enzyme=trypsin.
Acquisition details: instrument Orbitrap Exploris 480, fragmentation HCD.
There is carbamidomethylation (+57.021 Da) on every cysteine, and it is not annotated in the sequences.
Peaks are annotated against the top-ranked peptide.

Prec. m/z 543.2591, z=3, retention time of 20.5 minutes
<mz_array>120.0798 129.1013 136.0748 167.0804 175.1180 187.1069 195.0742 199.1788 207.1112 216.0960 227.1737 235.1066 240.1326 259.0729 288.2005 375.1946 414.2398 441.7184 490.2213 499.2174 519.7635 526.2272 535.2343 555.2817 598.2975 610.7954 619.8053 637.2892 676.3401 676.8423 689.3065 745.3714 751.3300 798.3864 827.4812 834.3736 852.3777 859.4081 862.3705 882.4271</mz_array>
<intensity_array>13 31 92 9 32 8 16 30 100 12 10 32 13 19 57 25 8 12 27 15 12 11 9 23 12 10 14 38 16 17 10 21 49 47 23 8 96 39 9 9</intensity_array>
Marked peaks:
- immonium F, 120.0798
- y1, 175.1180
- b2-H2O, 259.0729
- y7 2+, 441.7184
- y9 2+, 519.7635
- b10-H2O 2+, 535.2343
- y10 2+, 555.2817
- y5, 598.2975
- y11-H2O 2+, 610.7954
- y11 2+, 619.8053
- y12 2+, 676.3401
- y12 2+ isotope, 676.8423
- y6, 745.3714
- y7, 882.4271
Proposed sequence: EM[+15.9949]LEAGVHFGHQTR (0.99)
Mods: oxidation on M2 | Formula: C69H106N22O22S | Explained intensity: 21% | Backbone bonds with an ion: 8 of 13 | Measured neutral mass: 1626.755 Da